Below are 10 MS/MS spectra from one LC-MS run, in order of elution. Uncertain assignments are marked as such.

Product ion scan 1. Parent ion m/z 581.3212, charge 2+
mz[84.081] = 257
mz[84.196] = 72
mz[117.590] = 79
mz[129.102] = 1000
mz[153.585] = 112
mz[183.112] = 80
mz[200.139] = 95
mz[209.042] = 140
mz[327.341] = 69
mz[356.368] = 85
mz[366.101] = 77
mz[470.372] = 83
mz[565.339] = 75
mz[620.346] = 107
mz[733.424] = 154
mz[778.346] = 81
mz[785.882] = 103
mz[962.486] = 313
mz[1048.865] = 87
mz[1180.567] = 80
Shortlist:
1. AKGGDLGPYRK (high)
Fragment matches:
84.081  Imm-K-NH3
129.102  y1-H2O
183.112  b2-NH3
200.139  b2
620.346  y5
733.424  y6

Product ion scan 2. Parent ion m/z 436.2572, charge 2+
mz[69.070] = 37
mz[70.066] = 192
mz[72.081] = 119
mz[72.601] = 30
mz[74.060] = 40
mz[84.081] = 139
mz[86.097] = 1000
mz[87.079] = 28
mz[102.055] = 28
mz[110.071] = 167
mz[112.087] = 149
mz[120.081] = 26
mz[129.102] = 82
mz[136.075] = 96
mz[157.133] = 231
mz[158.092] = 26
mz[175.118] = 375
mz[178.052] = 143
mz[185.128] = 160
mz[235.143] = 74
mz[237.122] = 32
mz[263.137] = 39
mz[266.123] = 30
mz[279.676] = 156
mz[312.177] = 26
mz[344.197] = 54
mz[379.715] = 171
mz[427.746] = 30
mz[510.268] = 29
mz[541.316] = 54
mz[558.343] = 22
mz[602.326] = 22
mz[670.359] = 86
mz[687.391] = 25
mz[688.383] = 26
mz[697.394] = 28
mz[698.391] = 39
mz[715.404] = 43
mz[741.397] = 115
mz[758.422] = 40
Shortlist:
1. IAENLRR (high)
Fragment matches:
86.097  Imm-L/I
102.055  Imm-E
112.087  Imm-R-NH3
157.133  a2
158.092  y1-NH3
175.118  y1
185.128  b2
279.676  y4++
344.197  y5++
379.715  y6++
427.746  p-NH3++
541.316  y4-NH3
558.343  y4
670.359  y5-NH3
687.391  y5
697.394  b6
741.397  y6-NH3
758.422  y6

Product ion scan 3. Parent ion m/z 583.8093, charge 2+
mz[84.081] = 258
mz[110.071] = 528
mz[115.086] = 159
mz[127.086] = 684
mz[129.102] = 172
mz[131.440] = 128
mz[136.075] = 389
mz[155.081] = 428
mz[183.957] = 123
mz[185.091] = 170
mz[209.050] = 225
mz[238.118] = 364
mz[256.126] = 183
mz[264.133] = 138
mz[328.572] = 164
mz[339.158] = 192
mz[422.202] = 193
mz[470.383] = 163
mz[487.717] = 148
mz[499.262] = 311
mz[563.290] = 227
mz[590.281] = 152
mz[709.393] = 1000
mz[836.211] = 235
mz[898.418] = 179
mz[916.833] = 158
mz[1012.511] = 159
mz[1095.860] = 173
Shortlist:
1. GPTTTPIGTGHK (high)
Fragment matches:
84.081  Imm-K-NH3
110.071  Imm-H
127.086  a2
129.102  y1-H2O
155.081  b2
238.118  b3-H2O
256.126  b3
499.262  y5
563.290  internal PIGTGH
709.393  y7

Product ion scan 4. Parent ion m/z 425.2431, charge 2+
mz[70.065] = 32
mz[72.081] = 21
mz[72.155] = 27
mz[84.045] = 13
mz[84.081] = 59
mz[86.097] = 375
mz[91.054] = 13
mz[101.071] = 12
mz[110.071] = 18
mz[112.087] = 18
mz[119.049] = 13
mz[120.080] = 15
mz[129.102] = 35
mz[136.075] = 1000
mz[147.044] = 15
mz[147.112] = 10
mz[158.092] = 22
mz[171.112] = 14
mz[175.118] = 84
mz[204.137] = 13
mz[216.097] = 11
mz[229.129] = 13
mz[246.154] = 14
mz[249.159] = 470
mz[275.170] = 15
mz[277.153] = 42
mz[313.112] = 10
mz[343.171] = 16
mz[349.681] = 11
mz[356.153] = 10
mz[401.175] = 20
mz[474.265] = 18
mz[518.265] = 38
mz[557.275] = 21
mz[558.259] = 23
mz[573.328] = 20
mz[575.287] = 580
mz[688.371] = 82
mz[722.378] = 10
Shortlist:
1. IYVAQGAK (high)
Fragment matches:
72.081  Imm-V
84.045  Imm-Q-NH3
84.081  Imm-K-NH3
86.097  Imm-L/I
101.071  Imm-Q
129.102  y1-H2O
136.075  Imm-Y
147.112  y1
171.112  internal VA
249.159  a2
275.170  y3
277.153  b2
474.265  y5
573.328  y6

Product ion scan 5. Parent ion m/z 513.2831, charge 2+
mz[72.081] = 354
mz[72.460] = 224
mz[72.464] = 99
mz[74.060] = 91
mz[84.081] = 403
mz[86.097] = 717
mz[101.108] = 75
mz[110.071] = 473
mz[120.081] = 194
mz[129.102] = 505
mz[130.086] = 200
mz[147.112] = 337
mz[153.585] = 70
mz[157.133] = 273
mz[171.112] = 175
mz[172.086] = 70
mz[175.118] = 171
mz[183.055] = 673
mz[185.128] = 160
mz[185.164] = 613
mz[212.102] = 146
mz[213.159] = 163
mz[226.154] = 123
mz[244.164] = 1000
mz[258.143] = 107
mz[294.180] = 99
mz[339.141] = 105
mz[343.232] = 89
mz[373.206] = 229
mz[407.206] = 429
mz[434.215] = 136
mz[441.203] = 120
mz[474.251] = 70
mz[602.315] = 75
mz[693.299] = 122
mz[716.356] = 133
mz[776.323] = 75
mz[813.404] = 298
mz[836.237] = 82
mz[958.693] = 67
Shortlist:
1. LVPNQTPEK (very high)
Fragment matches:
72.081  Imm-V
74.060  Imm-T
84.081  Imm-K-NH3
86.097  Imm-L/I
101.108  Imm-K
129.102  y1-H2O
130.086  y1-NH3
147.112  y1
185.164  a2
213.159  b2
258.143  y2-H2O
373.206  y3
407.206  y7++
441.203  internal PNQT
474.251  y4
602.315  y5
716.356  y6
813.404  y7

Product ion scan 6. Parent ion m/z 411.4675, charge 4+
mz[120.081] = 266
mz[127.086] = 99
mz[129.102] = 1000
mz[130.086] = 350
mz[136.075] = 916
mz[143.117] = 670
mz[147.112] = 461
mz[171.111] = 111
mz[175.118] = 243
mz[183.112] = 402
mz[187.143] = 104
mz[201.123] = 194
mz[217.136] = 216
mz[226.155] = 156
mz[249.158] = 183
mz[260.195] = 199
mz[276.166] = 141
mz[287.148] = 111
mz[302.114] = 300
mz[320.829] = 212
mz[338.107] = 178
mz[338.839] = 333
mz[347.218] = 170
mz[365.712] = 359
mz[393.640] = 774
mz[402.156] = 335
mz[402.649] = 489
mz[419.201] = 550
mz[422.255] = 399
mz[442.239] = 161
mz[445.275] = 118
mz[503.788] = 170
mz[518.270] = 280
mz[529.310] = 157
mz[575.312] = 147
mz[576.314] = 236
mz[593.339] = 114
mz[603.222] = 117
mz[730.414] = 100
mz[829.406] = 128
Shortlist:
1. AVFRDPKGPDDGQLK (high)
Fragment matches:
120.081  Imm-F
129.102  y1-H2O
130.086  y1-NH3
143.117  a2
147.112  y1
171.111  b2
260.195  y2
419.201  b12+++
445.275  y4
518.270  internal VFRD
829.406  y8

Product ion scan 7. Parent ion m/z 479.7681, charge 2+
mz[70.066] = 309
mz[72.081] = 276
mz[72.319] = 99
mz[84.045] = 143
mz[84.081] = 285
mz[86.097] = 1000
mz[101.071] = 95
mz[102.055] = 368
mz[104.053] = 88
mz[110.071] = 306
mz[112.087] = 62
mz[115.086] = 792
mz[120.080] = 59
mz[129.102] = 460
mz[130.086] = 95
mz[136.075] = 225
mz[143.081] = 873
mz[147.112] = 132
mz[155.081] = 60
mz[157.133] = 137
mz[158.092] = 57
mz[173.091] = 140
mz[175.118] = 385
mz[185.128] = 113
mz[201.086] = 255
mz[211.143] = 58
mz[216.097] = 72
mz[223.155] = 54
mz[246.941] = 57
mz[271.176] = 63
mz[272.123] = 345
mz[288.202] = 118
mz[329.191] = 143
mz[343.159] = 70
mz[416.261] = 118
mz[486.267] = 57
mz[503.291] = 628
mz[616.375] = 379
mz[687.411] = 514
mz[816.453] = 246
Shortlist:
1. AAEALSQLR (very high)
Fragment matches:
84.045  Imm-E-H2O
86.097  Imm-L/I
101.071  Imm-Q
102.055  Imm-E
112.087  Imm-R-NH3
115.086  a2
143.081  b2
157.133  internal AL-CO
158.092  y1-NH3
173.091  internal AE-CO
175.118  y1
185.128  internal AL
201.086  internal AE
216.097  internal SQ
271.176  y2-NH3
272.123  b3
288.202  y2
343.159  b4
416.261  y3
486.267  y4-NH3
503.291  y4
616.375  y5
687.411  y6
816.453  y7

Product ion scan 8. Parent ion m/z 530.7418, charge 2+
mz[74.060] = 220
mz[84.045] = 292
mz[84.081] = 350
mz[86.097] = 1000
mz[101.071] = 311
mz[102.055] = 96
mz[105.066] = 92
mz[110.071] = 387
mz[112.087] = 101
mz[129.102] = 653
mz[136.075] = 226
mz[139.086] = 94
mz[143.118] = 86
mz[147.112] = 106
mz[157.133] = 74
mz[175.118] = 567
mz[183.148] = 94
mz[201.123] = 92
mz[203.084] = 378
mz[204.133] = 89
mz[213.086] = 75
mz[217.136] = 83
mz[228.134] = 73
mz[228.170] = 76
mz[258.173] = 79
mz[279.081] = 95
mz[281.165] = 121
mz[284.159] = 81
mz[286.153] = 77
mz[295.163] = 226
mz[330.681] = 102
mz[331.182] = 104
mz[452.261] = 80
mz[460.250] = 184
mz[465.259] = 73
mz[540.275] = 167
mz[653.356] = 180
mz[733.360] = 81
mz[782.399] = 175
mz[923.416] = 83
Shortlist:
1. M[+15.9949]MEITYTR (moderate)
2. MM[+15.9949]EITYTR (very low)
The site of the modification is ambiguous.
Fragment matches for the leading candidate:
74.060  Imm-T
84.045  Imm-E-H2O
86.097  Imm-L/I
102.055  Imm-E
112.087  Imm-R-NH3
136.075  Imm-Y
175.118  y1
279.081  b2
540.275  y4
653.356  y5
782.399  y6

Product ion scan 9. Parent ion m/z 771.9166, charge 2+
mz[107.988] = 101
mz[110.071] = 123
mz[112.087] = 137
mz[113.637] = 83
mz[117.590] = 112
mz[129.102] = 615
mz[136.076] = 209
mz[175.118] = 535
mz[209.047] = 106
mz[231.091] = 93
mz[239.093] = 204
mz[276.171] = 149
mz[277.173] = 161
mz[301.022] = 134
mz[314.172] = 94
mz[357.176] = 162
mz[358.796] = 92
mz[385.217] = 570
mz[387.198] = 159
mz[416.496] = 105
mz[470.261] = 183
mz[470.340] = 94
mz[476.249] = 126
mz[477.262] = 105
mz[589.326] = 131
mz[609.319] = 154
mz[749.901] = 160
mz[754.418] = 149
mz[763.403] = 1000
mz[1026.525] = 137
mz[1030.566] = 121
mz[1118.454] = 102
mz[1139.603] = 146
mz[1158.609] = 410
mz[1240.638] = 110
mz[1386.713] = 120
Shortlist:
1. RIDQGIASGQLTQR (very high)
Fragment matches:
112.087  Imm-R-NH3
175.118  y1
357.176  internal IDQ
385.217  b3
387.198  y3-NH3
754.418  b7
763.403  p-NH3++
1026.525  b10
1030.566  y10
1139.603  b11
1158.609  y11
1240.638  b12
1386.713  y13

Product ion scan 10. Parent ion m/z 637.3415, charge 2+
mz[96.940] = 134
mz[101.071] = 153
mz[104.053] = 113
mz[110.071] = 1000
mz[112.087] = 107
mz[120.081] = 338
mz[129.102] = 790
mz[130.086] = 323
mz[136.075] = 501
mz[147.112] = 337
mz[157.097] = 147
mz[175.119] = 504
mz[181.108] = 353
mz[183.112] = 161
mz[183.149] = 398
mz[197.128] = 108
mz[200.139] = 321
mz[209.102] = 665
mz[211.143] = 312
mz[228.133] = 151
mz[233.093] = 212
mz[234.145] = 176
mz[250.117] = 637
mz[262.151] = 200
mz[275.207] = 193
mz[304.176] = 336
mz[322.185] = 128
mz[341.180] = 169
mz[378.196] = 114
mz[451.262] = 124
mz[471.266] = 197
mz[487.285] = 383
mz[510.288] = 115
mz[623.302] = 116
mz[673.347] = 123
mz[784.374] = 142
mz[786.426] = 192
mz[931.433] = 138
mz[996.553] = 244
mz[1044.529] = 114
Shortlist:
1. HALIVYDDLSK (high)
Fragment matches:
110.071  Imm-H
129.102  y1-H2O
130.086  y1-NH3
136.075  Imm-Y
147.112  y1
181.108  a2
209.102  b2
234.145  y2
304.176  b3-H2O
322.185  b3

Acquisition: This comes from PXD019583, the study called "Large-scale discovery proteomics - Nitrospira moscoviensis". Organism(s): Nitrospira moscoviensis. The sample: run type: fraction series; strain: M-1; genome: NZ_CP011801.1; material: cells; medium: NOB mineral salts medium with nitrite; setting: membrane bioreactor, steady state; extract: soluble protein fraction, high pH reversed-phase fractionated; fraction: high pH fraction 3. Digestion: trypsin. Data were collected on Q Exactive.